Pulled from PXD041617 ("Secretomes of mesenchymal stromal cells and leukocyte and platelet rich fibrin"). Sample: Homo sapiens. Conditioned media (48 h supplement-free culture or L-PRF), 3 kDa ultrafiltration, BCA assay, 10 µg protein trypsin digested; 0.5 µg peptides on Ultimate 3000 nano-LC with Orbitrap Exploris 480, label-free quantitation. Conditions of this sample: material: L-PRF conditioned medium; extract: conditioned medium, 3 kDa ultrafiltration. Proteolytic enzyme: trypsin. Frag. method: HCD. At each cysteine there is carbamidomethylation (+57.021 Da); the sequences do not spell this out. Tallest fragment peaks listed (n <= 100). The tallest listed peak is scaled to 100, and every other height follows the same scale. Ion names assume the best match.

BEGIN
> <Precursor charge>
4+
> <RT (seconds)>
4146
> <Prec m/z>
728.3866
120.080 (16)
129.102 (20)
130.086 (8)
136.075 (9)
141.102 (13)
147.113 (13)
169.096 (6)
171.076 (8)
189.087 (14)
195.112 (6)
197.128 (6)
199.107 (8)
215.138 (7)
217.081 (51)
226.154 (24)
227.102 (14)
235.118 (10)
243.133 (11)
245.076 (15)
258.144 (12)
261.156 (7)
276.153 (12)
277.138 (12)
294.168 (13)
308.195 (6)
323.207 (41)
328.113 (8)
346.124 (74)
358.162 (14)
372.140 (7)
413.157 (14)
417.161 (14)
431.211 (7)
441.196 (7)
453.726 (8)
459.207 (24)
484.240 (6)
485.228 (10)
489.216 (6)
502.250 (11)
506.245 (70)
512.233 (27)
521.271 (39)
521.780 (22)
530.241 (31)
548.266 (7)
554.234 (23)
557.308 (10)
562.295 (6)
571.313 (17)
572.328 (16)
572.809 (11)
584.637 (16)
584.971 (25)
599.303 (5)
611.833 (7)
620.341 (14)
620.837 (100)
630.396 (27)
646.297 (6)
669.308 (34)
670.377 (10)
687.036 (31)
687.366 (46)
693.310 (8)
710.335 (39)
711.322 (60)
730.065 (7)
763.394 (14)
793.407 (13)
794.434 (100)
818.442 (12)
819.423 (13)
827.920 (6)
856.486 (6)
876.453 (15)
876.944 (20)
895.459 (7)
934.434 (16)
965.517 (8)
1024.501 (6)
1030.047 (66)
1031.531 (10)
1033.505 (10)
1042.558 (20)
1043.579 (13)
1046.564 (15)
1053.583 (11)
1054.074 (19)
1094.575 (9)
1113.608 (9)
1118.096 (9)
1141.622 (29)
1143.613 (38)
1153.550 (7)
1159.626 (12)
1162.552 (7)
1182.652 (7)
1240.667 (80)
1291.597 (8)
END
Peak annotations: y1 +K (147.113), y2 +E (276.153), y4 +PE (502.250), y5 +P (599.303), y7 +PP (793.407), y10 +PPR (1143.613), y11 +P (1240.667), y11^2 (620.837), y12^2 +V (670.377), y14^2 +GE (763.394), y15^2 +E (827.920), y16^2 +P (876.453), y16^3 (584.637), y19^2 +PPL (1030.047), y19^3 (687.036), y22^3 +PPK (794.434), b2 +TD (217.081), b3 +E (346.124), b4 +L (459.207), b5 +A (530.241), b11 (1159.626), y1-H2O (129.102), y1-NH3 (130.086), y2-H2O (258.144), y4-H2O (484.240), y4-NH3 (485.228), y11-H2O^2 (611.833), b3-H2O (328.113), b4-H2O (441.196), b5-H2O (512.233), b11-H2O (1141.622), b11-H2O^2 (571.313), b12-NH3^2 (620.341), a2 (189.087), a4 (431.211), AP-CO internal (141.102), AP internal (169.096), PP internal (195.112), VP internal (197.128), PE-CO internal (199.107), EL-CO internal (215.138), PK internal (226.154), PE internal (227.102), EL internal (243.133), DE internal (245.076), PPL internal (308.195), PPK internal (323.207), DEL internal (358.162), PPKPPL internal (630.396), y16^3 M+1 (584.971), y19^3 M+1 (687.366)
Proposed peptide: TDELAPPKPPLPEGEVPPPRPPPPEEK
Match confidence: 99%
Not ruled out: none close
PTMs: none
Elemental formula: C133H208N32O41
Matched intensity: 62%
Cleavages seen: 16 of 26
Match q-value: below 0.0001
Protein match: Vinculin (VCL, P18206)
Location: 855-881
Measured neutral mass: 2909.517 Da